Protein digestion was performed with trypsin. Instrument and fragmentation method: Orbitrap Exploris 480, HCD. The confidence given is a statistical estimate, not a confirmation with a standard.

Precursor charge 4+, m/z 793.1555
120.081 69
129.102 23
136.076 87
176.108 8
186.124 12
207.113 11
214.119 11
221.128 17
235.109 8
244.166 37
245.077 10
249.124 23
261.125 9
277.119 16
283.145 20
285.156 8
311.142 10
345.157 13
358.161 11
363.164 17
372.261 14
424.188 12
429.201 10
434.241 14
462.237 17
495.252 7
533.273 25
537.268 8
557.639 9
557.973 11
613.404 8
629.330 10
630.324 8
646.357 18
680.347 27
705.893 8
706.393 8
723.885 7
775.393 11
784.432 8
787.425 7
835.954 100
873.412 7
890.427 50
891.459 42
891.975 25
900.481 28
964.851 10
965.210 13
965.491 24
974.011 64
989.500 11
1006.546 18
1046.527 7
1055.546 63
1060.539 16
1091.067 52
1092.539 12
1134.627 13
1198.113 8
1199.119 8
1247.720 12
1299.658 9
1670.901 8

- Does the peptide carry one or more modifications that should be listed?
  No, nothing to report.

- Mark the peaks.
  - y2, 244.166
- y3, 372.261
- y5, 613.404
- y8, 1006.546
- y9, 1134.627
- y10, 1247.720
- y11 2+, 705.893
- y12 2+, 787.425
- y13, 1670.901
- y13 2+, 835.954
- y13 3+, 557.639
- y14 2+, 900.481
- y15 2+, 974.011
- y16 2+, 1055.546
- y17 2+, 1091.067
- y19 2+, 1198.113
- b2, 249.124
- b3, 363.164
- b4, 462.237
- b5, 533.273
- b6, 646.357
- b7, 775.393
- b8, 890.427
- b9, 989.500
- b10, 1060.539
- y1-H2O, 129.102
- y8-NH3 2+, 495.252
- y14-H2O 2+, 891.459
- y14-NH3 2+, 891.975
- y15-NH3 2+, 965.491
- y16-H2O 2+, 1046.527
- b3-H2O, 345.157
- b6-NH3, 629.330
- b8-NH3, 873.412
- a2, 221.128
- a4, 434.241
- int(NV-CO), 186.124
- int(AY-CO), 207.113
- int(NV), 214.119
- int(AY), 235.109
- int(ED), 245.077
- int(PY), 261.125
- int(FE), 277.119
- int(YF-CO), 283.145
- int(NVA), 285.156
- int(YF), 311.142
- int(LED), 358.161
- int(PYY), 424.188
- int(ALED), 429.201
- int(PYYL), 537.268
- Imm-F, 120.081
- Imm-Y, 136.076
- y13 3+ isotope, 557.973
- y11 2+ isotope, 706.393

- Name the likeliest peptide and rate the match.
  1. FTNVALEDVAYFEPYYLKDFMLQKPK [secure, 99%]

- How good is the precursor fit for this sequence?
  Calculated m/z: 793.1543; error: +1.5 ppm.

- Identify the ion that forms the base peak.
  m/z 835.954 = y13 2+; the last 13 residues (PYYLKDFMLQKPK), charge 2+.

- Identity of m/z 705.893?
  You are looking at y11 2+ at m/z 705.893, which corresponds to the last 11 residues (YLKDFMLQKPK), charge 2+.